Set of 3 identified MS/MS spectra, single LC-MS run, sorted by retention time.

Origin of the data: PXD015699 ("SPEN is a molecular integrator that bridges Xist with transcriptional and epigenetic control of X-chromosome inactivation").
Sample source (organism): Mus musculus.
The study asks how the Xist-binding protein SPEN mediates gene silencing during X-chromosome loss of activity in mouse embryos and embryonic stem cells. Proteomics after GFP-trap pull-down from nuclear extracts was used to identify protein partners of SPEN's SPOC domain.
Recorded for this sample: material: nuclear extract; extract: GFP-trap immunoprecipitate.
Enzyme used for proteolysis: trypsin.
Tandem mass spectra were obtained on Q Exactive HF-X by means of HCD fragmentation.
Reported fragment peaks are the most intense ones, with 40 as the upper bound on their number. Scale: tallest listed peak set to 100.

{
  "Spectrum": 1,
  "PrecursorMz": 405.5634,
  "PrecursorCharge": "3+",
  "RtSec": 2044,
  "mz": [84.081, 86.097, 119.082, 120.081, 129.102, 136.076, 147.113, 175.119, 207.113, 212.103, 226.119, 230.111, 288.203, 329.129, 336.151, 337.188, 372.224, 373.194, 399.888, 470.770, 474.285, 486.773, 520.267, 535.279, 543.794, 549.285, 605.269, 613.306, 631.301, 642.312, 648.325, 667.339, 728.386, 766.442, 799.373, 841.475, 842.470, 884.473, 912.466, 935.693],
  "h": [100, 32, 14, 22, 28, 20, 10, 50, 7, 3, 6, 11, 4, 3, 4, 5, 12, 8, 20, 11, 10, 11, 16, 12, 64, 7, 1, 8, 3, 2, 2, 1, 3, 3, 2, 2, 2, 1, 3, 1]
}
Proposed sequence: KNNLRDWLR, probability 95%
Labelled peaks:
mz,ion
84.081,immonium K-NH3
543.794,y(8)²⁺
175.119,y(1)
86.097,immonium L/I
399.888,precursor-NH3³⁺
535.279,y(8)-NH3²⁺
486.773,y(7)²⁺
474.285,y(3)
226.119,b(2)-NH3
288.203,y(2)
728.386,y(5)-NH3
841.475,y(6)-NH3

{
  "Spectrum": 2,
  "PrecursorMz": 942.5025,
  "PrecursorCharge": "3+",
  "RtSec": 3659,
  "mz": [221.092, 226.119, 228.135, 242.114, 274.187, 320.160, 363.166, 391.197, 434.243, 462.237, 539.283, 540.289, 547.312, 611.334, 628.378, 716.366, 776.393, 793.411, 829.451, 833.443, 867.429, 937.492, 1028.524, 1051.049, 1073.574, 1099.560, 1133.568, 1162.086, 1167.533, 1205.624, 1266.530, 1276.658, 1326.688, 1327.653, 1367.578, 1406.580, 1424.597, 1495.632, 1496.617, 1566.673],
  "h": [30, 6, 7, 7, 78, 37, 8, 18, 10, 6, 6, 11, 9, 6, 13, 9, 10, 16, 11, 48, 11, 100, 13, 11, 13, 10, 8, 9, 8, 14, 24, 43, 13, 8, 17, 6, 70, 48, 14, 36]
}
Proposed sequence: IVDQIRPDRQTLMWSATWPKEVR, probability 90%
Labelled peaks:
mz,ion
274.187,y(2)
833.443,y(20)³⁺
1276.658,b(21)²⁺
1073.574,y(9)
628.378,y(5)
1051.049,y(17)²⁺
1099.560,b(18)²⁺
547.312,b(9)²⁺
611.334,b(10)²⁺

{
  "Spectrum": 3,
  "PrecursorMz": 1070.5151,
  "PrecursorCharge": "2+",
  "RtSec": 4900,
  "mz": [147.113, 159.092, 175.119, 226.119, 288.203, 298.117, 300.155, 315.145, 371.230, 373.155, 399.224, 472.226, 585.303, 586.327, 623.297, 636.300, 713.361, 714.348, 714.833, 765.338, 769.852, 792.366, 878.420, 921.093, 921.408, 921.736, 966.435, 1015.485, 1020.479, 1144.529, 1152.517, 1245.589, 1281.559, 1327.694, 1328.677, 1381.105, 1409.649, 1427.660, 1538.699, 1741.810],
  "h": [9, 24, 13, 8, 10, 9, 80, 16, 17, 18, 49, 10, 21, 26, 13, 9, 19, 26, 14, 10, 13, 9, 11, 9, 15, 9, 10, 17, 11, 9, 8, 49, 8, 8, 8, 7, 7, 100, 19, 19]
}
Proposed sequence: ADLVWQPWEHLESSWEK, probability 99%
Labelled peaks:
mz,ion
1427.660,y(11)
300.155,b(3)
399.224,b(4)
159.092,immonium W
585.303,b(5)
1741.810,y(13)
713.361,b(6)
1538.699,y(12)-NH3
371.230,a(4)
1015.485,y(8)
315.145,int WQ
769.852,y(12)-NH3²⁺
878.420,y(7)
765.338,y(6)
147.113,y(1)
1144.529,y(9)
792.366,int PWEHLE
636.300,y(5)
226.119,int QP
1409.649,y(11)-H2O